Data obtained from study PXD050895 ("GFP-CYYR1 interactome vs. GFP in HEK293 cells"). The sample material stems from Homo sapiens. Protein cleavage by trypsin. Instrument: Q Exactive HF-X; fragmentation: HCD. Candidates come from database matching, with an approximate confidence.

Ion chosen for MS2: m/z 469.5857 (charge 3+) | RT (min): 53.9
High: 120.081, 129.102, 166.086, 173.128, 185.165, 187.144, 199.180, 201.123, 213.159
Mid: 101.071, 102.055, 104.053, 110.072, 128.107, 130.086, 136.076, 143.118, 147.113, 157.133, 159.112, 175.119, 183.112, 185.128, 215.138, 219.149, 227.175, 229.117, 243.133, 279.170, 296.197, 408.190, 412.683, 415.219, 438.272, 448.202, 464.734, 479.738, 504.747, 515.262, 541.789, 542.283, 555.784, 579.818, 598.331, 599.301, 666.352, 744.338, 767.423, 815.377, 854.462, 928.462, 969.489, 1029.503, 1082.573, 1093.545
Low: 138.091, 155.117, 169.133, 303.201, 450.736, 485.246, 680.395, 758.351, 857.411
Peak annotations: 102.055 (imm(E)) | 110.072 (imm(H)) | 120.081 (imm(F)) | 166.086 (y1) | 173.128 (a2) | 183.112 (b2-18) | 201.123 (b2) | 279.170 (y2) | 296.197 (b3-18) | 479.738 (b9^2) | 542.283 (int. PHHVA) | 555.784 (b11-18^2) | 1093.545 (y10)
Suggested sequence: VTLSEGPHHVALF
Posterior probability: 80%